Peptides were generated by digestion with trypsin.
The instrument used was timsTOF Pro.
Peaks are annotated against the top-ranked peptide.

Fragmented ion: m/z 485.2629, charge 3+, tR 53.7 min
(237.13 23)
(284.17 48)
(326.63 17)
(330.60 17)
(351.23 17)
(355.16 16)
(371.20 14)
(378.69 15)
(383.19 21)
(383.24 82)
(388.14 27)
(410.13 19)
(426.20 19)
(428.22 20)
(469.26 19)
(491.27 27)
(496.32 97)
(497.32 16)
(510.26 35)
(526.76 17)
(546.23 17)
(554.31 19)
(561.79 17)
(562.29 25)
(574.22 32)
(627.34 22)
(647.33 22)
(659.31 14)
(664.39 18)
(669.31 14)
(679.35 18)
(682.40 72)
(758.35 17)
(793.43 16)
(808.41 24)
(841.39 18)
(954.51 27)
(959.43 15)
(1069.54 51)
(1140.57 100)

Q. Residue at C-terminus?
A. K, lysine.

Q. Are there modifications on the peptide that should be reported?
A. No modifications to list.

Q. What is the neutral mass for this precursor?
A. Computed: 1452.767 Da. Method: (m/z − 1.00728) × 3.

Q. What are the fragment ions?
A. 284.17 y2 +HK | 383.24 y3 +V | 496.32 y4 +L | 682.40 y5 +W | 954.51 y8 +GSQ | 1069.54 y9 +D | 1140.57 y10 +A | 627.34 y11++ +L | 793.43 y6-NH3 | 526.76 y9-NH3++ | 561.79 y10-H2O++ | 562.29 y10-NH3++ | 388.14 int(DGSQ)

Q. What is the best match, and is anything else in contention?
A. VTLADGSQWLVHK (0.99)

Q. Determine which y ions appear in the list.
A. y2, y3, y4, y5, y8, y9, y10 and y11.

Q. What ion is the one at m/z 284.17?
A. The identity of the m/z 284.17 peak is y2: the last 2 residues (HK), charge 1+.

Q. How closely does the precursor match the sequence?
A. The calculated m/z comes out at 485.2648, for an error of -3.9 ppm.